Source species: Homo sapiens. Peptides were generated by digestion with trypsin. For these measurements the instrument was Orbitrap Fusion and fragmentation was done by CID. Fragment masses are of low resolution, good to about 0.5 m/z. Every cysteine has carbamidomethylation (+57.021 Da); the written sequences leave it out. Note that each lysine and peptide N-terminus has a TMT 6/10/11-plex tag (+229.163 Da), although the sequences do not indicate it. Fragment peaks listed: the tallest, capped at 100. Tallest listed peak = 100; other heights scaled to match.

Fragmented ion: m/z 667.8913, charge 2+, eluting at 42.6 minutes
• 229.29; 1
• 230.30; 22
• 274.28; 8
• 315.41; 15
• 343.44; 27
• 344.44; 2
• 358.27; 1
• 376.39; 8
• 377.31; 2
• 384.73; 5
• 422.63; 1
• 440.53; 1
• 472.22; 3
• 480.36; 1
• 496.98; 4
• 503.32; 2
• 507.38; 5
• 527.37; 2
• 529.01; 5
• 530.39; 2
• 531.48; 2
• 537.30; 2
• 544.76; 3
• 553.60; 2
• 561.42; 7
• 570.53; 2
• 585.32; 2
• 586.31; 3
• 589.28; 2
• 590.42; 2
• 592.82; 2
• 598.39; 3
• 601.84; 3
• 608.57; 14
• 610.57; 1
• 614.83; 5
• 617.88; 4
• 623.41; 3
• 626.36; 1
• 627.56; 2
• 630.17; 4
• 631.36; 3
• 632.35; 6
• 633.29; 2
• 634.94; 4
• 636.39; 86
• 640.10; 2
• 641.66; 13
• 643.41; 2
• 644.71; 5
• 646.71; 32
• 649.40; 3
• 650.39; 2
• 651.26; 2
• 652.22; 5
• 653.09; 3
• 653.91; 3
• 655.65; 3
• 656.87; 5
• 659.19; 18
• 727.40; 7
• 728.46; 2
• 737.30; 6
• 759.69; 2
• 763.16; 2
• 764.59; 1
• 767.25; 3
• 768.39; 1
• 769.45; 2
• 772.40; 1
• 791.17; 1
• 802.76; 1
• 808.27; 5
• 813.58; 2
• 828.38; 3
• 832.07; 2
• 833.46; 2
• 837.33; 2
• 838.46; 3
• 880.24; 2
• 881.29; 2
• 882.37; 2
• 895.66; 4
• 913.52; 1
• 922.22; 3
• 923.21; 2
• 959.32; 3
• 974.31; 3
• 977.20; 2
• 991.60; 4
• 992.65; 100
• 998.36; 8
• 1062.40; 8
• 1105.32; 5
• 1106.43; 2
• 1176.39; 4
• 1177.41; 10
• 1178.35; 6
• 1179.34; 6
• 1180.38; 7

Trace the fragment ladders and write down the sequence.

Charge 2+ and m/z 667.8913 put the neutral mass of the precursor at 1333.768 Da.

Starting from water plus a proton (19.018), the y series reads from the C-terminus:
y1 376.39: +357.37 = K(+229.16)
y2 507.38: +130.99 = M
y3 608.57: +101.19 = T
y 895.66: +287.09 = a gap that may be M + R, or T + W (this step gives no order)
y 992.65: +96.99 = P
Spacing between the final y ion and MH+: 342.13 = L/I with the terminal +229.16

Stepping through the b ions from the N-terminus, beginning from a proton (1.007):
b1 343.44: +342.43 = L/I with the terminal +229.16
b3 527.37: +183.93 = a gap that may be A + L/I, or P + S (this step gives no order)
b4 598.39: +71.02 = A
b5 727.40: +129.01 = E
Delta mass, final b ion to full peptide (MH+ minus water): 589.36 = residues left unassigned

From b 527.37, y 895.66 and the neutral mass: 87.25 = S

The peptide that matches is LPSAETMK, with a calculated mass of 1333.768 Da. Telling L from I takes more than these masses.

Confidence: 0.99
Annotated peaks: 315.41 [a1]; 343.44 [b1]; 376.39 [y1]; 377.31 [y1 isotope]; 507.38 [y2]; 527.37 [b3]; 598.39 [b4]; 608.57 [y3]; 659.19 [parent-18^2]; 727.40 [b5]; 728.46 [b5 isotope]; 895.66 [y6]; 992.65 [y7]